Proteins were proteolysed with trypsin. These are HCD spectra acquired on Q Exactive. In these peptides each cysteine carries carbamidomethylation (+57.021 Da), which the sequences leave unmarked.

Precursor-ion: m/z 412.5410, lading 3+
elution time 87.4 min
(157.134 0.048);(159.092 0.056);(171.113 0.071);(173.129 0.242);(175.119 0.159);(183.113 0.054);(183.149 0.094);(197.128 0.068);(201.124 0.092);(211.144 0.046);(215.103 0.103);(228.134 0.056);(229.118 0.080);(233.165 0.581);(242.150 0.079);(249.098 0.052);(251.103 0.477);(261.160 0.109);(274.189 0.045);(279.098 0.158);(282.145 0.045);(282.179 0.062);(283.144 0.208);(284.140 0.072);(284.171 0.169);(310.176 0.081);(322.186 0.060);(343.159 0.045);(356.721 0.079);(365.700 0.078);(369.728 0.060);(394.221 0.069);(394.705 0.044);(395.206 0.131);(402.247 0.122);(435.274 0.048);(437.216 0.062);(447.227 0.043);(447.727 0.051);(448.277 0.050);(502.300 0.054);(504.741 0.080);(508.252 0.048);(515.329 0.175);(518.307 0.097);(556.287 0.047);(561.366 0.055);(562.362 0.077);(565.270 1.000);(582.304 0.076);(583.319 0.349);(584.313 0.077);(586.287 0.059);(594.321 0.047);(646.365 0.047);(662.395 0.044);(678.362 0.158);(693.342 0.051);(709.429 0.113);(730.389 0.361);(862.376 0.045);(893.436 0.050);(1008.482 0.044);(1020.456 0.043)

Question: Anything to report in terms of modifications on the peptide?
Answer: Negative.

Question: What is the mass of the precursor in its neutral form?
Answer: Take the m/z, subtract 1.00728, multiply what remains by 3, and you get 1234.601 Da.

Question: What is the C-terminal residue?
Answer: Lysine (K).

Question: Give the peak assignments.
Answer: y6+ 730.389, y5+ 583.319, y2+ 284.171, y3-H2O+ 395.206, y8++ 504.741, y6++ 365.700, b3+ 228.134, y7+ 893.436, b4+ 343.159, y8+ 1008.482, y7++ 447.227

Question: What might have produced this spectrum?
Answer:
1. GGLDYFGIEHK, probability 99%

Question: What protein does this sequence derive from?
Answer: Putative 8-amino-7-oxononanoate synthase (bioF, O66875), residues 202 to 212.

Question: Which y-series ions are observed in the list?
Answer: y2, y5, y6, y7 and y8.